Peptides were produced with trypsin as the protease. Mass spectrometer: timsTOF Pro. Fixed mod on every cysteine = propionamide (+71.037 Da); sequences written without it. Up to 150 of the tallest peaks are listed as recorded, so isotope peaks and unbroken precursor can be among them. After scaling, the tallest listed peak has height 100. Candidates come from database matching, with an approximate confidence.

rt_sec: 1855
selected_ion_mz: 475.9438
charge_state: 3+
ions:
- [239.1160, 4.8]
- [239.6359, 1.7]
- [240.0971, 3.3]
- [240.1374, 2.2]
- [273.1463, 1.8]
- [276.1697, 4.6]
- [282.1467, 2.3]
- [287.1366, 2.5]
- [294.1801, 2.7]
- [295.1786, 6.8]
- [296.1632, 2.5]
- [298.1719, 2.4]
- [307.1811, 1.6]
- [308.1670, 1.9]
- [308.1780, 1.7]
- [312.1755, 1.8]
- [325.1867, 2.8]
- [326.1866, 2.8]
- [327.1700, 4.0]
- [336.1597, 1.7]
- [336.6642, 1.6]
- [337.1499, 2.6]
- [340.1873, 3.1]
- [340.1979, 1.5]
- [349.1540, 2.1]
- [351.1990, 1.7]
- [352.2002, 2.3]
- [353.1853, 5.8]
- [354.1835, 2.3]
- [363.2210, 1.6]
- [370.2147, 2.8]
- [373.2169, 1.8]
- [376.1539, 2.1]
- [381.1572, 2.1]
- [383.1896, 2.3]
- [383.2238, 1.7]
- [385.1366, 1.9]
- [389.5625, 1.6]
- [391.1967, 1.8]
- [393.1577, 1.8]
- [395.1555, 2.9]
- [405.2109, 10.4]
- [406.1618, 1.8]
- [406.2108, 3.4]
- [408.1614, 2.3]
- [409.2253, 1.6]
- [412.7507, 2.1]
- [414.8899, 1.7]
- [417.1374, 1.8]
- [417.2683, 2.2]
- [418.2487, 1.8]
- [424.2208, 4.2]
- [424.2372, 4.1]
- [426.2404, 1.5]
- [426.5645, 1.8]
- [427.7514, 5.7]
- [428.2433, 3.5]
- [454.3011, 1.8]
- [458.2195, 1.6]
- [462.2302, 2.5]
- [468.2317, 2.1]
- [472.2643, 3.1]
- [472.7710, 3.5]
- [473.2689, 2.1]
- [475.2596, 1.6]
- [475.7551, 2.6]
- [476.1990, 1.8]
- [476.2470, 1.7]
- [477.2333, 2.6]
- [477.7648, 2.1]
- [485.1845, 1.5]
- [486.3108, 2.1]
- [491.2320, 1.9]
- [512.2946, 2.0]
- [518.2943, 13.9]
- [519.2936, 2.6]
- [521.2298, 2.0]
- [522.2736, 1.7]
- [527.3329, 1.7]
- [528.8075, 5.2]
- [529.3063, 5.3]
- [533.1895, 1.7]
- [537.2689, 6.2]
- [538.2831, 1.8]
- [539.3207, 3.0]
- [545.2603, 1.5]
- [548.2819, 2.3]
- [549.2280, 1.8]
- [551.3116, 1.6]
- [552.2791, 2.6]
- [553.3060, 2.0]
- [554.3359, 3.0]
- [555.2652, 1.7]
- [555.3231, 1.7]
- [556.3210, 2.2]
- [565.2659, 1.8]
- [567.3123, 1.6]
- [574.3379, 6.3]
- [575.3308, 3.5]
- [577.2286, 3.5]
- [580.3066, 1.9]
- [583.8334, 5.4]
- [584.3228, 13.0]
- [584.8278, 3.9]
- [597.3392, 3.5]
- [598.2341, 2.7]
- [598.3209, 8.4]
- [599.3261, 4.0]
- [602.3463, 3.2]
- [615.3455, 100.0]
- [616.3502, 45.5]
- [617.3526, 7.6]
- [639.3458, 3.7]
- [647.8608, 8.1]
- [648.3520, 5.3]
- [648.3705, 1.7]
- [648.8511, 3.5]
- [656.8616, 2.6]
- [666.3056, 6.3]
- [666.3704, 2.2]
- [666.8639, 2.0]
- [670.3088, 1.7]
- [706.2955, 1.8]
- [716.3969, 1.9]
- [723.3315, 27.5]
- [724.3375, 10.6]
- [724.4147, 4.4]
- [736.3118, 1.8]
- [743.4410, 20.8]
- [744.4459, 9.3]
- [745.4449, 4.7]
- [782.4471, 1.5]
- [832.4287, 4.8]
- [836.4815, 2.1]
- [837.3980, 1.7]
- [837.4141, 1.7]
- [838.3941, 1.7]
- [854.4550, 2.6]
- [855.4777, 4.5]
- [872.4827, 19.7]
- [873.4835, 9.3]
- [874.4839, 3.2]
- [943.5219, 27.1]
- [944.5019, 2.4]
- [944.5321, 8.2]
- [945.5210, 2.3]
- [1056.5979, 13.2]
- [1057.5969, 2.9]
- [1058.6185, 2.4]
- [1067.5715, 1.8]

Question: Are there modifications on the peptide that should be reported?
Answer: No, none to report.

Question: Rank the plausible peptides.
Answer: LQQLAEKPLETR [confident]

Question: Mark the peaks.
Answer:
- y2+, 276.1697
- y3+, 405.2109
- y4+, 518.2943
- y5+, 615.3455
- y5++, 308.1780
- y6+, 743.4410
- y7+, 872.4827
- y8+, 943.5219
- y8++, 472.2643
- y9+, 1056.5979
- y9++, 528.8075
- y11++, 656.8616
- b3+, 370.2147
- b5+, 554.3359
- y5-H2O+, 597.3392
- y5-NH3+, 598.3209
- y6-H2O++, 363.2210
- y10-H2O++, 583.8334
- y10-NH3++, 584.3228
- y11-H2O++, 647.8608
- y11-NH3++, 648.3520
- b3-H2O+, 352.2002
- b3-NH3+, 353.1853
- b10-NH3++, 567.3123
- internal-PLE, 340.1873
- y3+ isotope, 406.2108
- y4+ isotope, 519.2936
- y9++ isotope, 529.3063
- y10-NH3++ isotope, 584.8278
- y5-NH3+ isotope, 599.3261
- y5+ isotope, 616.3502
- y5+ 2nd isotope, 617.3526
- y11-NH3++ isotope, 648.8511
- y6+ isotope, 744.4459
- y6+ 2nd isotope, 745.4449
- y7+ isotope, 873.4835
- y7+ 2nd isotope, 874.4839
- y8+ isotope, 944.5321
- y9+ isotope, 1057.5969

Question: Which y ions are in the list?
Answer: y2, y3, y4, y5, y6, y7, y8, y9 and y11.

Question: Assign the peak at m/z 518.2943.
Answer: mz=518.2943; ion=y4+; description=the last 4 residues (LETR), charge 1+